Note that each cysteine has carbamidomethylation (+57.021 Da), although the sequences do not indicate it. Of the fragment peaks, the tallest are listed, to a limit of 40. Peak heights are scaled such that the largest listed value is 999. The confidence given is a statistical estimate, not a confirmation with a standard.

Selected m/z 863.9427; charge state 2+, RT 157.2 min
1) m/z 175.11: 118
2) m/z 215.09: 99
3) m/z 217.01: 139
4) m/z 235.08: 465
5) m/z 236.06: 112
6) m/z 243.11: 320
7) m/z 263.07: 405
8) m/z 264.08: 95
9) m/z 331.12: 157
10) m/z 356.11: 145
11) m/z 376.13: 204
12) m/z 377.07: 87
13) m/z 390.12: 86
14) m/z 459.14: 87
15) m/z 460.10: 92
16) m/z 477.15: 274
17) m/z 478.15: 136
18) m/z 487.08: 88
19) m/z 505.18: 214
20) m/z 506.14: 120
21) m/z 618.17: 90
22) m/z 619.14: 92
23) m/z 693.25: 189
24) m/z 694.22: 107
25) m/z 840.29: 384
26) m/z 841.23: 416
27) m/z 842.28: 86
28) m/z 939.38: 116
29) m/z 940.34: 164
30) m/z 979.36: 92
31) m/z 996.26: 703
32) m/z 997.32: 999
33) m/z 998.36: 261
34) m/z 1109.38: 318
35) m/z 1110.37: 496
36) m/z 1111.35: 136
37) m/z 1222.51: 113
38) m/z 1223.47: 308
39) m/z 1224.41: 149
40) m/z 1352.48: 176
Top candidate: N(+0.98)FLELLGVFSESNTR
How sure: firm, 98%
Competing matches: nothing close
Formula: C77H119N19O26
Explained intensity: 47%
Bonds covered: 11 of 14
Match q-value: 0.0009
Ion assignments: y1 (175.11); a2 (235.08); b2 (263.07); b3 (376.13); y3 (390.12); y4-H2O (459.14); y4-NH3 (460.10); y4 (477.15); b4-H2O (487.08); b4 (505.18); b5 (618.17); y6 (693.25); y6 M+1 (694.22); y7 (840.29); y8 (939.38); y9-NH3 (979.36); y9 (996.26); y10 (1109.38); y11 (1222.51)

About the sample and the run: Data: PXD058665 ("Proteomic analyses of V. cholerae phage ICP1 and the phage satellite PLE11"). Species in the dataset: Vibrio cholerae O1 biovar El Tor str. N16961 and Vibrio phage ICP1_2006_E. Sample details: strain: ICP1_2006_Dha_E deltaCRISPR deltacas2-3; material: purified ICP1 virions; genotype: PLE-negative host; treatment: infection with ICP1_2006_Dha_E deltaCRISPR deltacas2-3 at MOI 2.5. Protease: trypsin. The spectra come from Orbitrap Fusion Lumos, and fragmentation was by HCD. The fragment scans are low resolution (about ±0.5 m/z).